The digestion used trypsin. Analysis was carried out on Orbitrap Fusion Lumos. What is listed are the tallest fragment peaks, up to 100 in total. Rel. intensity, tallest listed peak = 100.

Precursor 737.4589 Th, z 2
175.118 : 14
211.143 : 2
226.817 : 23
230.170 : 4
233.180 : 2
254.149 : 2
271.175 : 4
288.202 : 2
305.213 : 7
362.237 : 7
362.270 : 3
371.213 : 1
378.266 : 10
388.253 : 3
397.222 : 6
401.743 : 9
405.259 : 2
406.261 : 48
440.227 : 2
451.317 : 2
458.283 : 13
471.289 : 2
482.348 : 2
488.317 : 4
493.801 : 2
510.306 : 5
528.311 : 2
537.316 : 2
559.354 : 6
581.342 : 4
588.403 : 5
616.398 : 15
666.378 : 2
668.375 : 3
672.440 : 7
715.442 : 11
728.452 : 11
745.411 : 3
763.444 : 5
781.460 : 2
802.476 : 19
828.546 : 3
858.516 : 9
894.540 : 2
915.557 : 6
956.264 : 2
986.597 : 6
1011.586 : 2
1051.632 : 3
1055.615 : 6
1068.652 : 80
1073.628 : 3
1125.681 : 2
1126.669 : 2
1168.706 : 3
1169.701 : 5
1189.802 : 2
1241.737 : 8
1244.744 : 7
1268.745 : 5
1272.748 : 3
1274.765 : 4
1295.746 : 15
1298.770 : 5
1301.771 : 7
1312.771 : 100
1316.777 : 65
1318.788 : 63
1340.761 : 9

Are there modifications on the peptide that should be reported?
Affirmative: a TMTpro tag on the N-terminus.

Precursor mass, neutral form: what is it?
It comes to 1472.903 Da, via (m/z − 1.00728) × 2.

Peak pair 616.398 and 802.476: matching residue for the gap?
Measured gap 186.078 versus residue mass 186.079: a match to tryptophan (W).

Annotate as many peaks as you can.
175.118 -> y1; 288.202 -> y2; 488.317 -> y4; 559.354 -> y5; 672.440 -> y6; 858.516 -> y7; 1068.652 -> y9; 406.261 -> b1; 616.398 -> b3; 802.476 -> b4; 915.557 -> b5; 986.597 -> b6; 1073.628 -> b7; 271.175 -> y2-NH3; 471.289 -> y4-NH3; 1051.632 -> y9-NH3; 1055.615 -> b7-H2O; 1168.706 -> b8-H2O; 378.266 -> a1; 588.403 -> a3; 728.452 -> prec-H2O++; 397.222 -> int(PLW); 510.306 -> int(PLWL); 581.342 -> int(PLWLA); 668.375 -> int(PLWLAS); 305.213 -> intact tag

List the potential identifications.
(+304.21)-TPLWLASLIR (confidence 0.99)

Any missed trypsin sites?
Count: 0.

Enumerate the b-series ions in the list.
b1, b3, b4, b5, b6 and b7.

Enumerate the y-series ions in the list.
y1, y2, y4, y5, y6, y7 and y9.

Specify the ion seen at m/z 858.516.
Identity of m/z 858.516: y7 - the last 7 residues (WLASLIR), charge 1+.